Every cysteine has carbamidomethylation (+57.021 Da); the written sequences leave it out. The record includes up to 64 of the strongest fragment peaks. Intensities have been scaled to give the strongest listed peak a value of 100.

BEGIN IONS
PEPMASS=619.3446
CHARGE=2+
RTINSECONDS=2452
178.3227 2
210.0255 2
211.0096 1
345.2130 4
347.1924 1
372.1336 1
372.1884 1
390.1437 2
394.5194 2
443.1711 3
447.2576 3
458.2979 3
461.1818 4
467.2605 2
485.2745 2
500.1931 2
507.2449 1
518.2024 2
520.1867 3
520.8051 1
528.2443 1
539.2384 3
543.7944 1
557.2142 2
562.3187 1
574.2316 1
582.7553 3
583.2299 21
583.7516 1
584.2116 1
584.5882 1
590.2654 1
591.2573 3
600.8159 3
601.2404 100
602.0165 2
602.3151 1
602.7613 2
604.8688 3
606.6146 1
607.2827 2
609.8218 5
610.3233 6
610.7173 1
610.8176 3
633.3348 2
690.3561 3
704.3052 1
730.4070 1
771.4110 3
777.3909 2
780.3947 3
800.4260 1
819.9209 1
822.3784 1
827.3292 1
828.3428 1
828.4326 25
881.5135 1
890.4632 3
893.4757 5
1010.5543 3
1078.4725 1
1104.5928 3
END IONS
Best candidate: NIEFYLIPTK (prob. 90%)
Monoisotopic mass: 1236.6754 Da; Error: -0.6 ppm; Matched intensity: 7%; Backbone bonds with an ion: 5 of 9
Peak labels: y3 (345.2130), y4 (458.2979), y9(2+) (562.3187), b6 (780.3947), y7 (881.5135), b7 (893.4757), y8 (1010.5543)

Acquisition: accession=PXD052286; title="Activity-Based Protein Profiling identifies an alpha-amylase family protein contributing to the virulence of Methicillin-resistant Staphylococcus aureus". The biological material was derived from Staphylococcus aureus. The proteins were cleaved with trypsin. For these measurements the instrument was LTQ Orbitrap and fragmentation was done by CID.